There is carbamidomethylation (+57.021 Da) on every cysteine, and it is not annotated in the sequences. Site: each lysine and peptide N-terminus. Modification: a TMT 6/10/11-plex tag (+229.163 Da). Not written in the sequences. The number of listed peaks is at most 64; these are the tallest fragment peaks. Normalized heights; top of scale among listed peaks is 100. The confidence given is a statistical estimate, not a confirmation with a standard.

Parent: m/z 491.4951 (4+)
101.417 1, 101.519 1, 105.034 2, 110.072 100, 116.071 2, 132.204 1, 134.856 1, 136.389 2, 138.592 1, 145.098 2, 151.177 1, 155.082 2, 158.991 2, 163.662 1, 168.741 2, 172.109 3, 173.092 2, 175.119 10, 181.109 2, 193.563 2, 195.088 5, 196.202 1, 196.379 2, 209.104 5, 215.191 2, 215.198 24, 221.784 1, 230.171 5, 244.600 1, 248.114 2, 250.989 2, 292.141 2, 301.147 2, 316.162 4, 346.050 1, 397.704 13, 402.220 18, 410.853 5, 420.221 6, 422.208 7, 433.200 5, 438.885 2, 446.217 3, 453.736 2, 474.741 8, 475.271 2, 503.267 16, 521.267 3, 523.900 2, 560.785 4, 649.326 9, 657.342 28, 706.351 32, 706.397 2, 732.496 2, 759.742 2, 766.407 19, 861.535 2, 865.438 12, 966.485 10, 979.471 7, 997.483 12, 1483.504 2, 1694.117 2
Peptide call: GDTPGHATPGHGGATSSAR
Conf.: 99%
Molecular formula: C77[13C]4H128N27[15N]O29 | Error: +0.3 ppm | Intensity explained: 75% | Bonds covered: 12 of 18 | Protein match: Splicing factor 3B subunit 1 (SF3B1, O75533) | Species: Homo sapiens
Ions assigned:
ion	m/z
y1	175.119
y4	420.221
y5	521.267
y7	649.326
y8	706.351
y9(2+)	422.208
y11	997.483
b2	402.220
b3	503.267
b5	657.342
b6(2+)	397.704
b7	865.438
b8	966.485
b10(2+)	560.785
b12(3+)	438.885
y3-17	316.162
y11-18	979.471
b8-18(2+)	474.741
a3	475.271
int. AT-28	145.098
int. PG	155.082
int. AT	173.092
int. HA-28	181.109
int. GH	195.088
int. HA	209.104
int. PGH	292.141
Imm-H	110.072
whole tag	230.171

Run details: Source species: Homo sapiens. Conditions of this sample: strain: iPSC line with NKX2-1 GFP and SFTPC tdTomato reporters; material: iPSC-derived alveolar epithelial type 2 cells; genotype: doxycycline-inducible KRAS G12D in AAVS1; extract: whole proteome; tmt mix: doxycycline vs vehicle. Digestion protease: trypsin. The instrument was Q Exactive HF-X. Where isotope peaks gave a fragment's charge, it was converted to its singly charged m/z.